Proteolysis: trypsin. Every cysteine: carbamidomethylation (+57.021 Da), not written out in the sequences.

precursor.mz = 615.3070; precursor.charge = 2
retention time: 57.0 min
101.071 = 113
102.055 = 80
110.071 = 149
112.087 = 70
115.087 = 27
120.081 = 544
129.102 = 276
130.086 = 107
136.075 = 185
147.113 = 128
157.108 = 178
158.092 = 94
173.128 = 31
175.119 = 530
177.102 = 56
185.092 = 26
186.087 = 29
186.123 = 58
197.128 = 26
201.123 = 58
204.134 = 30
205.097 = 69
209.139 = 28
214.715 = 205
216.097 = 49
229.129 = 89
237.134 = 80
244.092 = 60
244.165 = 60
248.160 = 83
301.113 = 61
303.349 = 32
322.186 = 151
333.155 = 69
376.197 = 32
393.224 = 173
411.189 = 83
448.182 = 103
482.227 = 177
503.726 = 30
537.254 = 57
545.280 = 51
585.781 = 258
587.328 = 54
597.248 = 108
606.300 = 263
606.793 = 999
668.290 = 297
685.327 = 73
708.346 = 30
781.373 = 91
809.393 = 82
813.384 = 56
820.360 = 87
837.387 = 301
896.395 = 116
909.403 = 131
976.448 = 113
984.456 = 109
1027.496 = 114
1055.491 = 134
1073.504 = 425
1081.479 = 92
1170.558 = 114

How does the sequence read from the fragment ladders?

The uncharged mass of the precursor at m/z 615.3070 (2+) is 1228.599 Da.

The y series is read from the C-terminus and starts from water plus a proton (19.018):
y1 175.119: +156.101 = R
y3 393.224: +218.105 = a gap consistent with A + F
y5 685.327: +292.103 = a gap consistent with E + Y
y6 813.384: +128.057 = Q
y7 976.448: +163.064 = Y
y8 1073.504: +97.056 = P
MH+ - last y ion: 156.10 = R

From a start of one proton (1.007), the b ions read from the N-terminal end:
b ion 545.280: +544.273 = residues left unassigned
b ion 708.346: +163.066 = Y
b ion 837.387: +129.041 = E
b ion 984.456: +147.069 = F
b ion 1055.491: +71.035 = A
Spacing between the final b ion and MH+ minus water: 156.11 = R

With a calculated mass of 1228.599 Da, RPYQYEFAR is the matched peptide.

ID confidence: 0.99
Identified fragments: 175.119 y1 | 393.224 y3 | 685.327 y5 | 813.384 y6 | 976.448 y7 | 1073.504 y8 | 537.254 y8^2+ | 545.280 b4 | 708.346 b5 | 837.387 b6 | 984.456 b7 | 1055.491 b8 | 157.108 y1-H2O | 158.092 y1-NH3 | 229.129 y2-NH3 | 376.197 y3-NH3 | 237.134 b2-NH3 | 820.360 b6-NH3 | 809.393 a6 | 1027.496 a8 | 606.300 precursor-H2O^2+ | 606.793 precursor-NH3^2+ | 101.071 immonium Q | 102.055 immonium E | 112.087 immonium R-NH3 | 120.081 immonium F | 136.075 immonium Y